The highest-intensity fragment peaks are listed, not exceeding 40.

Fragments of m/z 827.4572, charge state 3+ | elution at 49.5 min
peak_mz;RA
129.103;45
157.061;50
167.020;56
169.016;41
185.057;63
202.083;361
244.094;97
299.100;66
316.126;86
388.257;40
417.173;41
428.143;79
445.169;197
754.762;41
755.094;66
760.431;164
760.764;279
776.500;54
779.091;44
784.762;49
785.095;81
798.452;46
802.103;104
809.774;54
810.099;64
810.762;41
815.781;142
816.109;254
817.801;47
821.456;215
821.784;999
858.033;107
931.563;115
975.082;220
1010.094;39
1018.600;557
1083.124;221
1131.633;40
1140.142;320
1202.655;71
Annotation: 388.257: y3 | 776.500: y6 | 858.033: y14^2 | 931.563: y15^2 | 975.082: y16^2 | 1018.600: y17^2 | 1083.124: y18^2 | 1140.142: y19^2 | 760.431: y19^3 | 202.083: b2 | 316.126: b3 | 445.169: b4 | 129.103: y1-H2O | 1010.094: y17-NH3^2 | 1131.633: y19-NH3^2 | 185.057: b2-NH3 | 299.100: b3-NH3 | 428.143: b4-NH3 | 417.173: a4 | 821.456: p-H2O^3 | 821.784: p-NH3^3 | 244.094: int(NE) | 760.764: y19^3 13C
Top candidate: SNNESSFYAVKLARHLFKIQK 90%
Formula: C113H178N32O31; Mass error: +6.5 ppm; Protein's organism: Homo sapiens; Order taken from the database: S1-N2, Y8-H15, L16-K18, I19-K21

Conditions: The biological source of the sample is Homo sapiens. Proteins were cut into peptides with trypsin. The data were collected using HCD fragmentation.